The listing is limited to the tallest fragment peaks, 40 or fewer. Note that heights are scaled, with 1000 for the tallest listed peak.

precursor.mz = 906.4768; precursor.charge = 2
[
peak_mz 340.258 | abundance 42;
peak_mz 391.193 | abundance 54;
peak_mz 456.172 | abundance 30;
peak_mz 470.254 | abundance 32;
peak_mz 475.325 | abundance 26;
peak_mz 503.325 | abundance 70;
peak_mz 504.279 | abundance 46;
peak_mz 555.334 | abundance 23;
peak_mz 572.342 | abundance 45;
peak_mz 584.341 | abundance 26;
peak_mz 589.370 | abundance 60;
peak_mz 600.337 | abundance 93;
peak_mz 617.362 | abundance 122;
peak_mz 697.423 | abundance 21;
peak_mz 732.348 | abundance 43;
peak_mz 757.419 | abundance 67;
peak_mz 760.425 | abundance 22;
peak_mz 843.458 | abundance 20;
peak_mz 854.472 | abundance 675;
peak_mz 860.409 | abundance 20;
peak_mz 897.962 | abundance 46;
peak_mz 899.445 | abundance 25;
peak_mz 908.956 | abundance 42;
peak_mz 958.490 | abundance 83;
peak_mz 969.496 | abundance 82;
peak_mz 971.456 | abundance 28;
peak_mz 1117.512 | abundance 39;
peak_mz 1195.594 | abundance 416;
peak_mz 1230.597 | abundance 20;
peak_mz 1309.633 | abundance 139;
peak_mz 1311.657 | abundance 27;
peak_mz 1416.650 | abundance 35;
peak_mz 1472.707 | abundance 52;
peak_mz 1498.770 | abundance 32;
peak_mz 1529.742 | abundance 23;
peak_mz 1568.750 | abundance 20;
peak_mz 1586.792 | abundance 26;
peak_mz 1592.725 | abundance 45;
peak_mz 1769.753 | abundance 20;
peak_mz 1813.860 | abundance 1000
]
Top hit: LLIYNPEDPPGSEVLR, 90%
Molecular formula: C82H130N20O26 | Backbone bonds with an ion: 6 of 15 | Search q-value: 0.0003 | Protein match: Serum paraoxonase/lactonase 3 (Pon3, Q62087) | Residues: 290-305 | Taxon: Mus musculus | Measured neutral mass: 1810.939 Da
Ions assigned: 340.258 b3; 456.172 int. NPED; 475.325 a4; 503.325 b4; 504.279 int. LIYN; 589.370 a5; 600.337 b5-17; 617.362 b5; 757.419 y7; 843.458 b7; 854.472 y8; 897.962 precursor-17^2+; 958.490 b8; 969.496 y9; 1195.594 y11; 1309.633 y12; 1472.707 y13; 1568.750 y14-17

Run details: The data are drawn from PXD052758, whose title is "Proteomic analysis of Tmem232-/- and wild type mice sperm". The origin of the sample is Mus musculus. Sample details: material: sperm from caudal epididymis; time: 8 weeks old; multiplexed genotypes: Tmem232 knockout and wild type. Digestion of the proteins employed trypsin. Which instrument? timsTOF Pro. Fragments with a clear isotope pattern were recalculated as singly charged ions.